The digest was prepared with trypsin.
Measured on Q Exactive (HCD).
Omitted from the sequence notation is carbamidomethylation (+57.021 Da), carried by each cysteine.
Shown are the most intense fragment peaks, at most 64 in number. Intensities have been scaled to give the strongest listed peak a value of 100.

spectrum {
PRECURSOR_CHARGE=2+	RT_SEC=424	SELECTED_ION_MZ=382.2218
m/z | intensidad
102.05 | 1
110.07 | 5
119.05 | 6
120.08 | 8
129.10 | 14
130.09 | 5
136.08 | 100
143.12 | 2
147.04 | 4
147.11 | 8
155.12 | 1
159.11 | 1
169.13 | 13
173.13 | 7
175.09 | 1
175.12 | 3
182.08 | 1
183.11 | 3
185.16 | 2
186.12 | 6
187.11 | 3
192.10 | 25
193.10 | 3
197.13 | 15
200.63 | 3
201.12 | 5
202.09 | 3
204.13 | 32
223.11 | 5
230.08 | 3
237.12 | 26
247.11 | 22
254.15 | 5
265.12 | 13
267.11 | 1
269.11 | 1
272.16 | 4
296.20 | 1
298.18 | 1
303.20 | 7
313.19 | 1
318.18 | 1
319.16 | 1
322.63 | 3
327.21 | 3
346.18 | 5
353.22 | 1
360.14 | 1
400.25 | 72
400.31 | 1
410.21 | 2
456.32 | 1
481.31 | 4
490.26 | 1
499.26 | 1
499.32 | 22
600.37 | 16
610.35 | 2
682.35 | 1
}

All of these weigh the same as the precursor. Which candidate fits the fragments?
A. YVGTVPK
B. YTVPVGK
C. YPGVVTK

B: YTVPVGK. The b and y ions that match come to 2 for A, 8 for B and 2 for C.

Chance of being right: 0.99
Fragment assignments: y1-H2O 129.10 | y1-NH3 130.09 | Imm-Y 136.08 | y1 147.11 | int(VP-CO) 169.13 | int(TV-CO) 173.13 | int(TV-H2O) 183.11 | y2-H2O 186.12 | y2-NH3 187.11 | int(VP) 197.13 | y4++ 200.63 | int(TV) 201.12 | y2 204.13 | a2 237.12 | b2-H2O 247.11 | int(PVG) 254.15 | b2 265.12 | int(VPV) 296.20 | int(TVP) 298.18 | y3 303.20 | b3-H2O 346.18 | int(VPVG) 353.22 | y4 400.25 | y5 499.32 | y6 600.37